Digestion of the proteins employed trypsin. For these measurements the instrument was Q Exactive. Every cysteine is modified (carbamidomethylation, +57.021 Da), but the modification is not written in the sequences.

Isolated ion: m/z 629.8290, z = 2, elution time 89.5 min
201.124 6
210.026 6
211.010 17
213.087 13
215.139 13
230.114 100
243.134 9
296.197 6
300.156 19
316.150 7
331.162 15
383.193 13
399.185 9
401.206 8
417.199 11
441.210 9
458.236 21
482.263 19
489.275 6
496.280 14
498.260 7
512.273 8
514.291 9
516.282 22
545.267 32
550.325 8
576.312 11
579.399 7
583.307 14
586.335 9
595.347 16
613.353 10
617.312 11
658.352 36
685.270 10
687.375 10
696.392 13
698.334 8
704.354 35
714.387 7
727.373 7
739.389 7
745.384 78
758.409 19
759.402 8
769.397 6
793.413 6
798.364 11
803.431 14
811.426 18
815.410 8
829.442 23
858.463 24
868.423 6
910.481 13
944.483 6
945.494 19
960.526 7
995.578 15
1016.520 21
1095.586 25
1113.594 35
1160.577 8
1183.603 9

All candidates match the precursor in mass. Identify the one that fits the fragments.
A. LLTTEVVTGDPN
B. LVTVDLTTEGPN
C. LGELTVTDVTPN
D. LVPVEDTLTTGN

C, namely LGELTVTDVTPN.

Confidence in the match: 95%
What each peak is: 213.087 is y2-NH3, 230.114 is y2, 300.156 is b3, 316.150 is int VTD, 331.162 is y3, 401.206 is int GELT, 417.199 is int TVTD, 496.280 is b5-H2O, 514.291 is b5, 545.267 is y5, 595.347 is b6-H2O, 613.353 is b6, 696.392 is b7-H2O, 727.373 is y7-H2O, 745.384 is y7, 811.426 is b8-H2O, 829.442 is b8, 910.481 is b9-H2O